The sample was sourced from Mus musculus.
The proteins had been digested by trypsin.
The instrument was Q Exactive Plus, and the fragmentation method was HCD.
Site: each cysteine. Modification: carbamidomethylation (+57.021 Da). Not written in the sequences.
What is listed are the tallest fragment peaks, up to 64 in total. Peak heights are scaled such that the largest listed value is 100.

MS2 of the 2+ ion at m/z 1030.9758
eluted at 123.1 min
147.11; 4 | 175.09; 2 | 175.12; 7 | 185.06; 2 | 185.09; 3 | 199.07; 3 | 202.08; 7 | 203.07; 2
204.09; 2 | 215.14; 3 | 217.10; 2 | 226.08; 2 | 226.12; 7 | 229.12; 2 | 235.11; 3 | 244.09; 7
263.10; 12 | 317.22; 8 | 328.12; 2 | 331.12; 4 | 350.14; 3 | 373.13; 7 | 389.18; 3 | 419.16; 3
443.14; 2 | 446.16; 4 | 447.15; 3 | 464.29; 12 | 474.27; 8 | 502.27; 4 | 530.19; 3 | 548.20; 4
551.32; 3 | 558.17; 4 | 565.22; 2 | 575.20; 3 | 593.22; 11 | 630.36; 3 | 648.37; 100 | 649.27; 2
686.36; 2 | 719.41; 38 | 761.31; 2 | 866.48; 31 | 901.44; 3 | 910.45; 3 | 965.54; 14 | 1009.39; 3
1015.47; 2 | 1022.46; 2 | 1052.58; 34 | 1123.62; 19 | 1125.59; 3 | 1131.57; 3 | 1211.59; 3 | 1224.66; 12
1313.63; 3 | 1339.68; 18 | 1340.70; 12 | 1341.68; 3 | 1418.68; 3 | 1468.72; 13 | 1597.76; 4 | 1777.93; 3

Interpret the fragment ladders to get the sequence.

A precursor at m/z 1030.9758 with charge 2+ means a neutral mass of 2059.937 Da.

y ions: C-terminus first, starting mass water plus a proton (19.018):
y1 147.11: +128.09 = K
y3 317.22: +170.11 = a mass that would fit A + V, or G + L/I
y4 464.29: +147.07 = F
y5 551.32: +87.03 = S
y6 648.37: +97.05 = P
y7 719.41: +71.04 = A
y8 866.48: +147.07 = F
y9 965.54: +99.06 = V
y10 1052.58: +87.04 = S
y11 1123.62: +71.04 = A
y12 1224.66: +101.04 = T
y13 1339.68: +115.02 = D
y14 1468.72: +129.04 = E
y15 1597.76: +129.04 = E
Remainder from the last y ion to MH+: 463.18 = residues not identified by this step

Start at 1.007 (a proton) and follow the b series from the N-terminus:
b2 263.10: +262.09 = a mass that would fit D + F, or M + M
b3 350.14: +87.04 = S
b5 593.22: +243.08 = a mass that would fit D + Q, or E + N
b? 1009.39: +416.17 = residues not identified by this step

The complement of y 1597.76 lies 114.05 from b 350.14: N

Reading, N- to C-terminus: <gap 262.09>SNEEDTASVFAPSF<gap 170.11>K (unresolved stretches are given as masses).

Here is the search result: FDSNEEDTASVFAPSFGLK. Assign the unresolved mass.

262.09 = FD (calculated 262.095)
170.11 = GL (calculated 170.106)
Its calculated mass is 2059.937 Da, and the precursor gives 2059.937.

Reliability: 99%
Peaks accounted for: {"y1": 147.11, "y3": 317.22, "y4": 464.29, "y5": 551.32, "y6": 648.37, "y7": 719.41, "y8": 866.48, "y9": 965.54, "y10": 1052.58, "y11": 1123.62, "y12": 1224.66, "y13": 1339.68, "y14": 1468.72, "y15": 1597.76, "b2": 263.10, "b3": 350.14, "b5": 593.22, "b9": 1009.39, "y6-18": 630.36, "y9-18^2": 474.27, "b4-17": 447.15, "b5-18": 575.20, "a2": 235.11, "p-17^2": 1022.46, "int(DS-18)": 185.06, "int(PS)": 185.09, "int(SN)": 202.08, "int(DS)": 203.07, "int(NE-18)": 226.08, "int(NE)": 244.09, "int(SNE)": 331.12, "int(NEE)": 373.13, "int(PSFG)": 389.18, "int(PSFGL)": 502.27}